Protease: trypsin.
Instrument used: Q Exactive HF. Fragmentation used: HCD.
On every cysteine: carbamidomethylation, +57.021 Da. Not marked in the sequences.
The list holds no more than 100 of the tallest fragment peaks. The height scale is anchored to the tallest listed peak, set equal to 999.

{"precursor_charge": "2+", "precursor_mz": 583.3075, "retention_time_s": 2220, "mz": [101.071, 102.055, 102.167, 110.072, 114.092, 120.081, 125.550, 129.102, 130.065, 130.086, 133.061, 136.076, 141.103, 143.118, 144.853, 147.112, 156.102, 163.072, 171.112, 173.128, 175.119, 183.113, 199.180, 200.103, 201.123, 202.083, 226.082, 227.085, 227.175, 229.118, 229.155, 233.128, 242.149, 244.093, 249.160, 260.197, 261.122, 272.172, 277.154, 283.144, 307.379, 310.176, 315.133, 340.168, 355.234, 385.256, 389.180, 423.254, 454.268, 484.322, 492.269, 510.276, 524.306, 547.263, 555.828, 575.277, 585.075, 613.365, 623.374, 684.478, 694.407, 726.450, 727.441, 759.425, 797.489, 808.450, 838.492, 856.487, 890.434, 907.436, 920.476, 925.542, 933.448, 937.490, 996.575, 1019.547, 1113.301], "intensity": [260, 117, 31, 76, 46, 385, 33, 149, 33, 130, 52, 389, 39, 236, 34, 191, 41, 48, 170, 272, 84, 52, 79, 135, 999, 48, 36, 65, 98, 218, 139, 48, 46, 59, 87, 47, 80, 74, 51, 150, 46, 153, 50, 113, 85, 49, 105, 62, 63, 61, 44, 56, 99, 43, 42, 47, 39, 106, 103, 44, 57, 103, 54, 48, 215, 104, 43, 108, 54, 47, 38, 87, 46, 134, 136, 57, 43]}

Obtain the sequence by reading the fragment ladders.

The neutral mass of the precursor (m/z 583.3075, 2+) is 1164.600 Da.

y ladder, starting at 19.018 for water plus a proton, read from the C-terminus:
y1 147.112: +128.094 = K
y2 310.176: +163.064 = Y
y3 423.254: +113.078 = L/I
y4 524.306: +101.052 = T
y5 623.374: +99.068 = V
y6 694.407: +71.033 = A
y7 808.450: +114.043 = N
y8 937.490: +129.040 = E
MH+ - last y ion: 228.12 = maybe D + L/I, or E + V; order not shown

Sequence with mass gaps: [228.12]ENAVTLYK. Mass does not tell L from I, so L stands for either.

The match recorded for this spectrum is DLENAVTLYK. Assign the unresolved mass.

228.12 = DL (calculated 228.111)
Calculated mass 1164.603 Da; observed 1164.600 Da.

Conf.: 99%
Peaks accounted for:
102.055: Imm-E
129.102: y1-H2O
130.086: y1-NH3
136.076: Imm-Y
147.112: y1
201.123: a2
229.118: b2
310.176: y2
423.254: y3
524.306: y4
623.374: y5
694.407: y6
808.450: y7
920.476: y8-NH3
937.490: y8
Apparently also in the isolation window: AVAQALEVIPR [z=2] - b2 171.112, y1 175.119, b3 242.149, y2 272.172, y3 385.256, y4 484.322, y5 613.365, y6 726.450, y7 797.489, y8 925.542, y9 996.575